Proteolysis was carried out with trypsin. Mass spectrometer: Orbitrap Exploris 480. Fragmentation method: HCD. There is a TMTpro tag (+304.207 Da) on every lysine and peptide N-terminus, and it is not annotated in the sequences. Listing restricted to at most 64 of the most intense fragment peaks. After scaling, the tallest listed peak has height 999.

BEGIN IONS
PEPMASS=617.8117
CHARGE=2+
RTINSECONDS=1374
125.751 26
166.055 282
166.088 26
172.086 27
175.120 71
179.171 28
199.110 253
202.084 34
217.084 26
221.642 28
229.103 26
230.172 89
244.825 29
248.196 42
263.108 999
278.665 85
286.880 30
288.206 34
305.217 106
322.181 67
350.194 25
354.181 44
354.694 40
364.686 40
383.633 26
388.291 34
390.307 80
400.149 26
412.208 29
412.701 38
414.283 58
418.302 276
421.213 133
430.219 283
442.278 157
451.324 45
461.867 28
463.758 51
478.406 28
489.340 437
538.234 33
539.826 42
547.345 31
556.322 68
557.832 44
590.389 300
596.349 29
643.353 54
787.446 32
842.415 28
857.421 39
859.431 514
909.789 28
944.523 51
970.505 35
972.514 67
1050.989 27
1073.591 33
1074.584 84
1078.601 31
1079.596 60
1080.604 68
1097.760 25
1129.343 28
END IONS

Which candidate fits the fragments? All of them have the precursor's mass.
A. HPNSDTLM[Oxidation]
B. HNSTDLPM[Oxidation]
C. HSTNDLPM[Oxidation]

Select B (HNSTDLPM[Oxidation]).

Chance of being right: 99%
Peak labels:
166.055: y1
199.110: y2-CH4SO
202.084: internal NS
217.084: internal TD
263.108: y2
305.217: intact tag
414.283: a1
421.213: b5-H2O++
430.219: b5++
442.278: b1
556.322: b2
643.353: b3
859.431: b5
944.523: a6
972.514: b6